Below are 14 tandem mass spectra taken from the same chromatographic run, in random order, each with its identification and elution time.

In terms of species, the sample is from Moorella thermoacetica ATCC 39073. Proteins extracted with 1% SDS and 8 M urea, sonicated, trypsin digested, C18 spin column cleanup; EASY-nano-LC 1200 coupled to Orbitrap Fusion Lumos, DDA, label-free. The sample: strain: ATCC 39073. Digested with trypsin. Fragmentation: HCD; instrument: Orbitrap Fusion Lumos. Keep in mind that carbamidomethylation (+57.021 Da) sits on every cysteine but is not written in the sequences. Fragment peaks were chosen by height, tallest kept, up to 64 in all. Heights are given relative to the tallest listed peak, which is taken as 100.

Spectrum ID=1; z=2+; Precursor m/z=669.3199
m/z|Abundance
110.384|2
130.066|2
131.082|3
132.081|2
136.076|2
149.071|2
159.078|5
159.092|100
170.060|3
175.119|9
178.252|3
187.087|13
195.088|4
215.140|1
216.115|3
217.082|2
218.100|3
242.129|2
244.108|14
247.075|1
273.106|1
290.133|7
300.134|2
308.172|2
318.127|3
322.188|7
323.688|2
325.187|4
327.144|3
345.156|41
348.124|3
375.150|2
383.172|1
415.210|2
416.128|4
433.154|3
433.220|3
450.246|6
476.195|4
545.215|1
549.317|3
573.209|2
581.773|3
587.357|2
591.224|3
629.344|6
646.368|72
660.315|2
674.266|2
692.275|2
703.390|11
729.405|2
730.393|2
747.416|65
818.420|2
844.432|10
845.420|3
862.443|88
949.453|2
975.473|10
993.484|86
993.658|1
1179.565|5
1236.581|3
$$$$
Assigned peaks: 175.119 -> y1, 322.188 -> y2, 450.246 -> y3, 549.317 -> y4, 646.368 -> y5, 323.688 -> y5^2, 747.416 -> y6, 862.443 -> y7, 993.484 -> y8, 1179.565 -> y9, 1236.581 -> y10, 159.078 -> b2, 345.156 -> b3, 476.195 -> b4, 591.224 -> b5, 692.275 -> b6, 433.220 -> y3-NH3, 629.344 -> y5-NH3, 729.405 -> y6-H2O, 730.393 -> y6-NH3, 844.432 -> y7-H2O, 845.420 -> y7-NH3, 975.473 -> y8-H2O, 581.773 -> y9-NH3^2, 327.144 -> b3-H2O, 573.209 -> b5-H2O, 674.266 -> b6-H2O, 131.082 -> a2, 660.315 -> precursor-H2O^2, 216.115 -> internal GW-CO, 217.082 -> internal DT, 244.108 -> internal GW, 247.075 -> internal MD, 290.133 -> internal WM-CO, 318.127 -> internal WM, 325.187 -> internal PVQ, 348.124 -> internal MDT, 375.150 -> internal GWM, 433.154 -> internal WMD, 159.092 -> Imm-W
Likeliest peptide: TGWMDTPVQFR
Assignment confidence: 0.99
Alternatives: none found
Recorded at 80.4 min

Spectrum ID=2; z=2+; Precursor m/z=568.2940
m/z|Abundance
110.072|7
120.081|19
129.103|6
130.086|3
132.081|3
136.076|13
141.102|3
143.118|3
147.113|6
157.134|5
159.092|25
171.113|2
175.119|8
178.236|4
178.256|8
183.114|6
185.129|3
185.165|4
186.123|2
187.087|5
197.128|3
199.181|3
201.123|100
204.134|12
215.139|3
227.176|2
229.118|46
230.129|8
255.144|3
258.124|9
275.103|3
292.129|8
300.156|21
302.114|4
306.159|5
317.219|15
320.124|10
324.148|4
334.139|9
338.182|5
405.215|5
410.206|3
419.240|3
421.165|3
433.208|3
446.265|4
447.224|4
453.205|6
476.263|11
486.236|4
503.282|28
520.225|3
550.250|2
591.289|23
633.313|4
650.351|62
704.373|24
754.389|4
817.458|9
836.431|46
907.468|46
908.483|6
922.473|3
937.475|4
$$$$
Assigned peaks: 147.113 -> y1, 204.134 -> y2, 317.219 -> y3, 446.265 -> y4, 503.282 -> y5, 650.351 -> y6, 836.431 -> y7, 907.468 -> y8, 229.118 -> b2, 300.156 -> b3, 486.236 -> b4, 129.103 -> y1-H2O, 130.086 -> y1-NH3, 186.123 -> y2-H2O, 410.206 -> y7-NH3^2, 201.123 -> a2, 143.118 -> internal LG-CO, 157.134 -> internal LA-CO, 171.113 -> internal LG, 185.129 -> internal LA, 230.129 -> internal AW-CO, 258.124 -> internal AW, 334.139 -> internal FGE, 447.224 -> internal FGEL, 120.081 -> Imm-F, 159.092 -> Imm-W
Likeliest peptide: DLAWFGELGK
Assignment confidence: 0.99
Alternatives: none found
Probable co-eluting peptide: DGFLLDGFPR, charge 2, m/z 568.79; its peaks: 175.119 -> y1, 320.124 -> b3, 419.240 -> y3, 433.208 -> b4, 476.263 -> y4, 591.289 -> y5, 704.373 -> y6, 817.458 -> y7
Recorded at 103.0 min

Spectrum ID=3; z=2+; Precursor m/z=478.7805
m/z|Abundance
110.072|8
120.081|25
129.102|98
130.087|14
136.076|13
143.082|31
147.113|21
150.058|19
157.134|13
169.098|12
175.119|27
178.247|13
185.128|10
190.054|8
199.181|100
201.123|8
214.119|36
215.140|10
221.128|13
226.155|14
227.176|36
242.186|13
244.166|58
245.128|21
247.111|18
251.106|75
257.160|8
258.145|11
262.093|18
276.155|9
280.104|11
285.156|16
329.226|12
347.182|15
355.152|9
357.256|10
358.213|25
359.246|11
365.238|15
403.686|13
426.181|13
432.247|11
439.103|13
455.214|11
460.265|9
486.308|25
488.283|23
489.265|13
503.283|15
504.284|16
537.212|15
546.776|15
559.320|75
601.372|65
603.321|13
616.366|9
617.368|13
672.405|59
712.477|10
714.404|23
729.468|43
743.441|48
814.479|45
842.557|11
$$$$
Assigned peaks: 175.119 -> y1, 488.283 -> y4, 559.320 -> y5, 672.405 -> y6, 743.441 -> y7, 814.479 -> y8, 143.082 -> b2, 214.119 -> b3, 285.156 -> b4, 257.160 -> a4
Likeliest peptide: AAAALAEALR
Assignment confidence: 0.99
Alternatives: none found
Recorded at 41.7 min

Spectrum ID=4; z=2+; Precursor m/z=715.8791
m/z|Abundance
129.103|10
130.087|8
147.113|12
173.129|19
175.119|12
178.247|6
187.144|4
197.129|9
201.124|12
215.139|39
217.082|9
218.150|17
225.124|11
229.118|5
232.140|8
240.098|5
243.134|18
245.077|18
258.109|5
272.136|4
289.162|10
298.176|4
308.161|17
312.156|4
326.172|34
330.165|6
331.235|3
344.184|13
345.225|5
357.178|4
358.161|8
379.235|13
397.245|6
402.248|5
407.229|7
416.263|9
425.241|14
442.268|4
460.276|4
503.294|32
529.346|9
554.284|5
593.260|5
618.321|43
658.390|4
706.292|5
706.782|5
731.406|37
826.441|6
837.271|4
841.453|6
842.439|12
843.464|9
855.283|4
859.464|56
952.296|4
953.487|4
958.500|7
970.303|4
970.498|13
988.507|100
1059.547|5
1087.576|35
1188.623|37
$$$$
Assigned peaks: 175.119 -> y1, 289.162 -> y2, 402.248 -> y3, 503.294 -> y4, 618.321 -> y5, 731.406 -> y6, 859.464 -> y7, 988.507 -> y8, 1087.576 -> y9, 1188.623 -> y10, 243.134 -> b2, 344.184 -> b3, 272.136 -> y2-NH3, 841.453 -> y7-H2O, 842.439 -> y7-NH3, 970.498 -> y8-H2O, 225.124 -> b2-H2O, 326.172 -> b3-H2O, 425.241 -> b4-H2O, 554.284 -> b5-H2O, 215.139 -> a2, 173.129 -> internal TV-CO, 201.124 -> internal TV, 217.082 -> internal DT, 229.118 -> internal VE, 240.098 -> internal EQ-H2O, 258.109 -> internal EQ, 312.156 -> internal TVE-H2O, 330.165 -> internal TVE, 357.178 -> internal VEQ
Likeliest peptide: ELTVEQIDTINR
Assignment confidence: 0.99
Alternatives: none found
Probable co-eluting peptide: VSAGQTIADGPSTDQGELALGR, charge 3, m/z 715.03; its peaks: 232.140 -> y2, 345.225 -> y3, 416.263 -> y4, 529.346 -> y5, 658.390 -> y6, 843.464 -> y8, 958.500 -> y9, 1059.547 -> y10
Recorded at 60.5 min

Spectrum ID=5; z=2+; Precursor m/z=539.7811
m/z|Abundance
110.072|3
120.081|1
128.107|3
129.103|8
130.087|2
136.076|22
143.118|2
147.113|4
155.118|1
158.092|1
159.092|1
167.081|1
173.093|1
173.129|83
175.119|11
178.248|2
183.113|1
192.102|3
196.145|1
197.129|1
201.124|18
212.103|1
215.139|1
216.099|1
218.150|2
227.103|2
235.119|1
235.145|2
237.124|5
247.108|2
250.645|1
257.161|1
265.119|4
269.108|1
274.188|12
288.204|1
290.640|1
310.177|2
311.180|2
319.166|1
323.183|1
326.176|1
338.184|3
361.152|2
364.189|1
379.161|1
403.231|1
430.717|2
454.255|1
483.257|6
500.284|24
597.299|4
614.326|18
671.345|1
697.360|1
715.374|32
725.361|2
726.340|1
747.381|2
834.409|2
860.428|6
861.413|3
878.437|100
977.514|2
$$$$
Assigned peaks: 175.119 -> y1, 274.188 -> y2, 403.231 -> y3, 500.284 -> y4, 250.645 -> y4^2, 614.326 -> y5, 715.374 -> y6, 878.437 -> y7, 977.514 -> y8, 201.124 -> b2, 364.189 -> b3, 158.092 -> y1-NH3, 257.161 -> y2-NH3, 483.257 -> y4-NH3, 597.299 -> y5-NH3, 697.360 -> y6-H2O, 860.428 -> y7-H2O, 861.413 -> y7-NH3, 430.717 -> y7-H2O^2, 183.113 -> b2-H2O, 173.129 -> a2, 212.103 -> internal NP, 216.099 -> internal TN, 227.103 -> internal PE, 237.124 -> internal YT-CO, 247.108 -> internal YT-H2O, 265.119 -> internal YT, 361.152 -> internal YTN-H2O, 379.161 -> internal YTN, 136.076 -> Imm-Y
Likeliest peptide: TVYTNPEVR
Assignment confidence: 0.99
Alternatives: none found
Recorded at 22.8 min

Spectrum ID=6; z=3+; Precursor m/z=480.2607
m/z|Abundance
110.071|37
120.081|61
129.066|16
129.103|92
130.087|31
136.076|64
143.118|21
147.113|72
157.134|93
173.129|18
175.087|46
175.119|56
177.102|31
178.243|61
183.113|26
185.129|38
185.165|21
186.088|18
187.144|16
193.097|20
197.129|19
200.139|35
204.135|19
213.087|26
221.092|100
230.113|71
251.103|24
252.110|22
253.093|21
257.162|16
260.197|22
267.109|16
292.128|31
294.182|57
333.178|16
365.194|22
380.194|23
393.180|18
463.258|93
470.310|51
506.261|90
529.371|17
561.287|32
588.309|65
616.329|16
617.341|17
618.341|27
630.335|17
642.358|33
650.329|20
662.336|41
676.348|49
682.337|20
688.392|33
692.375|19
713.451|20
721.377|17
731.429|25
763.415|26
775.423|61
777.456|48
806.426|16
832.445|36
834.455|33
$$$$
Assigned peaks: 147.113 -> y1, 294.182 -> y2, 506.261 -> y4, 365.194 -> b4, 692.375 -> b7, 763.415 -> b8, 834.455 -> b9, 129.103 -> y1-H2O, 130.087 -> y1-NH3, 588.309 -> y5-NH3, 143.118 -> a2, 200.139 -> a3, 252.110 -> internal GGH, 110.071 -> Imm-H, 120.081 -> Imm-F
Likeliest peptide: LGGHVVEAAVPDFK
Assignment confidence: 0.99
Alternatives: none found
Probable co-eluting peptide: ALLTLDGEK, charge 2, m/z 480.28; its peaks: 185.129 -> b2, 333.178 -> y3, 561.287 -> y5, 662.336 -> y6, 775.423 -> y7
Recorded at 49.5 min

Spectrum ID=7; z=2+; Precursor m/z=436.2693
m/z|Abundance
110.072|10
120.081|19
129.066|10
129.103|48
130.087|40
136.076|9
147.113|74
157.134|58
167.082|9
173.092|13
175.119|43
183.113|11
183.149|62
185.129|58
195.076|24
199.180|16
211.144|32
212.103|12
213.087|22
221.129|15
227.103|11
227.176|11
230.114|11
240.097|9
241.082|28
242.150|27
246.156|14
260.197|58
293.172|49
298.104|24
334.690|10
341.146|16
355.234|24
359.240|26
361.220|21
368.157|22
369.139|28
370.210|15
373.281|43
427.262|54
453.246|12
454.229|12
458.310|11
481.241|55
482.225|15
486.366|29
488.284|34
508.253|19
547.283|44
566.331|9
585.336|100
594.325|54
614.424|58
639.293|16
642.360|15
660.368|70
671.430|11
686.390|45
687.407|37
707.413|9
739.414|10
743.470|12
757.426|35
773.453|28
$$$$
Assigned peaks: 147.113 -> y1, 260.197 -> y2, 373.281 -> y3, 486.366 -> y4, 614.424 -> y6, 743.470 -> y7, 129.103 -> y1-H2O, 130.087 -> y1-NH3, 240.097 -> b2-H2O, 241.082 -> b2-NH3, 298.104 -> b3-NH3, 368.157 -> b4-H2O, 369.139 -> b4-NH3, 481.241 -> b5-H2O, 482.225 -> b5-NH3, 594.325 -> b6-H2O, 707.413 -> b7-H2O, 230.114 -> a2, 427.262 -> precursor-H2O^2, 242.150 -> internal GAI, 355.234 -> internal GAIL
Likeliest peptide: QEGAILLK
Assignment confidence: 0.90
Alternatives: none found
Probable co-eluting peptide: LATPELAR, charge 2, m/z 435.76; its peaks: 175.119 -> y1, 185.129 -> b2, 246.156 -> y2, 359.240 -> y3, 488.284 -> y4, 585.336 -> y5, 757.426 -> y7
Recorded at 31.2 min

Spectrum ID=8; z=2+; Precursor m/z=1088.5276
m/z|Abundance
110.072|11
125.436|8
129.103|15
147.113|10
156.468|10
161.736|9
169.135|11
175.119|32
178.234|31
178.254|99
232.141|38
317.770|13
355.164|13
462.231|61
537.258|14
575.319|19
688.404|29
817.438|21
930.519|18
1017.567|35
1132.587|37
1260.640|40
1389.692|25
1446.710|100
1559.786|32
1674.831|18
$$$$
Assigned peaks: 175.119 -> y1, 232.141 -> y2, 462.231 -> y4, 575.319 -> y5, 688.404 -> y6, 817.438 -> y7, 930.519 -> y8, 1017.567 -> y9, 1132.587 -> y10, 1260.640 -> y11, 1389.692 -> y12, 1446.710 -> y13, 1559.786 -> y14, 1674.831 -> y15
Likeliest peptide: GTQTNDLGEQDSIELITEGR
Assignment confidence: 0.99
Alternatives: none found
Recorded at 81.7 min

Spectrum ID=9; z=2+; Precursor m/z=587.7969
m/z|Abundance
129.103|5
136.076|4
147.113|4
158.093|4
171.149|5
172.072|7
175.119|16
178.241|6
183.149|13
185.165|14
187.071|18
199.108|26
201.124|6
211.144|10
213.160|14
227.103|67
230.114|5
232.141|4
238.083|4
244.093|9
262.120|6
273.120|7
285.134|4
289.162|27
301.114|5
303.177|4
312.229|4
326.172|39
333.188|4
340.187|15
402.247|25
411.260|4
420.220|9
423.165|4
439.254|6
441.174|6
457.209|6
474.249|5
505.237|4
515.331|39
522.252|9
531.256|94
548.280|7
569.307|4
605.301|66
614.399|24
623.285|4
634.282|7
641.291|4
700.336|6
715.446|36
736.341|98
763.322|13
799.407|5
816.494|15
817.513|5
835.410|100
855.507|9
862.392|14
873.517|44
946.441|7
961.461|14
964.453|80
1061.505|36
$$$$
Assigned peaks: 175.119 -> y1, 333.188 -> y3, 420.220 -> y4, 548.280 -> y5, 605.301 -> y6, 736.341 -> y7, 835.410 -> y8, 964.453 -> y9, 1061.505 -> y10, 531.256 -> y10^2, 211.144 -> b2, 340.187 -> b3, 439.254 -> b4, 158.093 -> y1-NH3, 946.441 -> y9-H2O, 522.252 -> y10-H2O^2, 183.149 -> a2, 411.260 -> a4, 199.108 -> internal PE-CO, 227.103 -> internal PE, 273.120 -> internal GQS, 326.172 -> internal PEV, 457.209 -> internal PEVM
Likeliest peptide: IPEVMGQSGTR
Assignment confidence: 0.99
Alternatives: none found
Probable co-eluting peptide: GGGEGTTVIIGGR, charge 2, m/z 587.31; its peaks: 172.072 -> b3, 232.141 -> y2, 289.162 -> y3, 301.114 -> b4, 402.247 -> y4, 515.331 -> y5, 614.399 -> y6, 715.446 -> y7, 816.494 -> y8, 873.517 -> y9
Recorded at 30.6 min

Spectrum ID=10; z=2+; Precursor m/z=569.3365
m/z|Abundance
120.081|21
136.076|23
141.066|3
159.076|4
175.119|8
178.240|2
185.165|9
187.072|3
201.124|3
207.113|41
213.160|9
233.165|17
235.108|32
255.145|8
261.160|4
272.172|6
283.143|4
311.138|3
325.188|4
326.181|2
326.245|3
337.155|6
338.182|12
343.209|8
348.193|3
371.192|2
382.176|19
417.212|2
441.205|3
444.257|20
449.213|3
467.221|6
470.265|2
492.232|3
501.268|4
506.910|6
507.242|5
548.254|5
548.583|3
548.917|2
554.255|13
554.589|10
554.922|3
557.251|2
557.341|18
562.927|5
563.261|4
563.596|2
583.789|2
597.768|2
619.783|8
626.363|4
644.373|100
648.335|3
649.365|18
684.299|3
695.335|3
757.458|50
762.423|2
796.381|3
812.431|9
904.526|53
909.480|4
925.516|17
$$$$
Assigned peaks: 175.119 -> y1, 338.182 -> y2, 649.365 -> y5, 325.188 -> y5^2, 812.431 -> y6, 925.516 -> y7, 213.160 -> b2, 326.245 -> b3, 185.165 -> a2, 136.076 -> Imm-Y
Likeliest peptide: VILYPLTYR
Assignment confidence: 0.99
Alternatives: none found
Probable co-eluting peptide: AYFISLTAPR, charge 2, m/z 569.82; its peaks: 235.108 -> b2, 272.172 -> y2, 343.209 -> y3, 382.176 -> b3, 444.257 -> y4, 557.341 -> y5, 644.373 -> y6, 757.458 -> y7, 904.526 -> y8
Recorded at 73.5 min

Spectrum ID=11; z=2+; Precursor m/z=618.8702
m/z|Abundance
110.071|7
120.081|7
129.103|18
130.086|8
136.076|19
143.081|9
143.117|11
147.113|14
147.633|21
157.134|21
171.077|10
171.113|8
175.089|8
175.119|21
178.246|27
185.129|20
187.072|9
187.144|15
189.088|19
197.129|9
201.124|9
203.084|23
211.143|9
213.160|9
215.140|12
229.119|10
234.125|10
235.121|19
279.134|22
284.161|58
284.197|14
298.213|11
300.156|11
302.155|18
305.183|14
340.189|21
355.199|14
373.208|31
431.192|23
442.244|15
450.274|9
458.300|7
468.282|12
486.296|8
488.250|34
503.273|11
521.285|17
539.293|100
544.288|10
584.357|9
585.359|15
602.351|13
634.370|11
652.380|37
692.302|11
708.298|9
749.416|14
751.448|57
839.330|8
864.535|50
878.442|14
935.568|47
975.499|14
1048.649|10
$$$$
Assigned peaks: 147.113 -> y1, 305.183 -> y3, 442.244 -> y4, 539.293 -> y5, 652.380 -> y6, 751.448 -> y7, 864.535 -> y8, 935.568 -> y9, 468.282 -> y9^2, 1048.649 -> y10, 189.088 -> b2, 373.208 -> b4, 486.296 -> b5, 585.359 -> b6, 129.103 -> y1-H2O, 130.086 -> y1-NH3, 521.285 -> y5-H2O, 634.370 -> y6-H2O, 171.077 -> b2-H2O, 284.161 -> b3-H2O, 355.199 -> b4-H2O, 458.300 -> a5, 157.134 -> internal LA-CO, 185.129 -> internal LA, 187.144 -> internal TL-CO, 197.129 -> internal TL-H2O, 211.143 -> internal LP, 213.160 -> internal LV, 215.140 -> internal TL, 235.121 -> internal PH, 284.197 -> internal ALV, 298.213 -> internal LAL, 110.071 -> Imm-H
Likeliest peptide: STLALVLPHTGK
Assignment confidence: 0.99
Alternatives: none found
Recorded at 48.4 min

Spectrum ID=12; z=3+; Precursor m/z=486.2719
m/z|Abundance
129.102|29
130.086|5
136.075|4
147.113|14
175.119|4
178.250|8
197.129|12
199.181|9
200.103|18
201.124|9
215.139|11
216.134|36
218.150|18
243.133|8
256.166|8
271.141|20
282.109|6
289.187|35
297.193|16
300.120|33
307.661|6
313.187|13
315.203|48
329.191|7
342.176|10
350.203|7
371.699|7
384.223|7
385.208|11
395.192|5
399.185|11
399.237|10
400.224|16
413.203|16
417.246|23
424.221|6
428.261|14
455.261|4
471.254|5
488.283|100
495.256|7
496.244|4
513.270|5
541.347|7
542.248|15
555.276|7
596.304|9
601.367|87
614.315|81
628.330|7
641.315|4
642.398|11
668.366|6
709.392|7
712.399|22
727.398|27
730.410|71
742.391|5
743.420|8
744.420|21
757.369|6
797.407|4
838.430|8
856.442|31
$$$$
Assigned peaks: 147.113 -> y1, 218.150 -> y2, 289.187 -> y3, 417.246 -> y4, 488.283 -> y5, 601.367 -> y6, 730.410 -> y7, 216.134 -> b2, 315.203 -> b3, 614.315 -> b6, 307.661 -> b6^2, 727.398 -> b7, 856.442 -> b8, 129.102 -> y1-H2O, 130.086 -> y1-NH3, 201.124 -> y2-NH3, 399.237 -> y4-H2O, 400.224 -> y4-NH3, 471.254 -> y5-NH3, 712.399 -> y7-H2O, 297.193 -> b3-H2O, 596.304 -> b6-H2O, 709.392 -> b7-H2O, 838.430 -> b8-H2O, 197.129 -> internal VP, 200.103 -> internal AQ, 215.139 -> internal IE-CO, 243.133 -> internal IE, 271.141 -> internal AQA, 282.109 -> internal PSD-H2O, 300.120 -> internal PSD, 313.187 -> internal IAQ, 342.176 -> internal AQAA, 384.223 -> internal IAQA, 399.185 -> internal VPSD, 413.203 -> internal PSDI, 542.248 -> internal PSDIE
Likeliest peptide: SKVPSDIEIAQAAK
Assignment confidence: 0.99
Alternatives: none found
Recorded at 32.5 min

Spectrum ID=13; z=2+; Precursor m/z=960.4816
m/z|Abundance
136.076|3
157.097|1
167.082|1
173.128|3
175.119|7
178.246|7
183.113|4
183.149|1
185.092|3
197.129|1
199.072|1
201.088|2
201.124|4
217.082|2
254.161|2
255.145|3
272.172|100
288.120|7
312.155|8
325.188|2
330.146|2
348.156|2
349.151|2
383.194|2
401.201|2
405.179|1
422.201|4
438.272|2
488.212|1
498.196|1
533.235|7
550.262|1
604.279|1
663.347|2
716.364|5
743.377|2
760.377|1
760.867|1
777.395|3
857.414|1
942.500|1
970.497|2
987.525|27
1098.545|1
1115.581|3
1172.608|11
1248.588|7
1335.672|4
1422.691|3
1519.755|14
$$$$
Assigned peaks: 175.119 -> y1, 272.172 -> y2, 550.262 -> y4, 663.347 -> y5, 777.395 -> y6, 987.525 -> y8, 1115.581 -> y9, 1172.608 -> y10, 1335.672 -> y11, 1422.691 -> y12, 1519.755 -> y13, 760.377 -> y13^2, 201.124 -> b2, 401.201 -> b4, 254.161 -> y2-H2O, 255.145 -> y2-NH3, 533.235 -> y4-NH3, 970.497 -> y8-NH3, 183.113 -> b2-H2O, 312.155 -> b3-H2O, 383.194 -> b4-H2O, 173.128 -> a2, 157.097 -> internal PS-CO, 167.082 -> internal PS-H2O, 185.092 -> internal PS, 199.072 -> internal SE-H2O, 201.088 -> internal EA, 217.082 -> internal SE, 288.120 -> internal SEA, 325.188 -> internal PIN, 330.146 -> internal PSY-H2O, 348.156 -> internal PSY, 349.151 -> internal YGQ, 405.179 -> internal PSYG, 438.272 -> internal PINL, 716.364 -> internal PINLYD, 136.076 -> Imm-Y
Likeliest peptide: LSEAPSYGQPINLYDPR
Assignment confidence: 0.99
Alternatives: none found
Recorded at 73.8 min

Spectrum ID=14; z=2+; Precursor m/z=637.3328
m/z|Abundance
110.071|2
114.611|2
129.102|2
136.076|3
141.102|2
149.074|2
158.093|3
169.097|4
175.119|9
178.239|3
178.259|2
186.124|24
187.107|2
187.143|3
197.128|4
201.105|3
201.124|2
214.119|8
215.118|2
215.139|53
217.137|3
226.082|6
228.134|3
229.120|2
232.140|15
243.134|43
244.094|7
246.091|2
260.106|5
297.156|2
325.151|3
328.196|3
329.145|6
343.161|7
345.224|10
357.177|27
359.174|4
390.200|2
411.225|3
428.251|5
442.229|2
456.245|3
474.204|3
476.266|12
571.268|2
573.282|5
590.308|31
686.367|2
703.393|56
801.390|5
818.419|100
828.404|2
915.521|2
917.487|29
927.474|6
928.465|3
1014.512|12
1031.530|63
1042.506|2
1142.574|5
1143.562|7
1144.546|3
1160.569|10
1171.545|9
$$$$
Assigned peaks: 175.119 -> y1, 232.140 -> y2, 345.224 -> y3, 476.266 -> y4, 590.308 -> y5, 703.393 -> y6, 818.419 -> y7, 917.487 -> y8, 1031.530 -> y9, 1160.569 -> y10, 243.134 -> b2, 357.177 -> b3, 456.245 -> b4, 571.268 -> b5, 158.093 -> y1-NH3, 328.196 -> y3-NH3, 573.282 -> y5-NH3, 686.367 -> y6-NH3, 801.390 -> y7-NH3, 1014.512 -> y9-NH3, 215.139 -> a2, 428.251 -> a4, 186.124 -> internal NV-CO, 201.124 -> internal DL-CO, 214.119 -> internal NV, 226.082 -> internal EN-H2O, 228.134 -> internal LN, 229.120 -> internal DL, 244.094 -> internal EN, 246.091 -> internal NM, 325.151 -> internal ENV-H2O, 329.145 -> internal NVD, 343.161 -> internal ENV, 359.174 -> internal LNM, 442.229 -> internal NVDL, 474.204 -> internal DLNM
Likeliest peptide: LENVDLNMLGR
Assignment confidence: 0.99
Alternatives: none found
Recorded at 72.6 min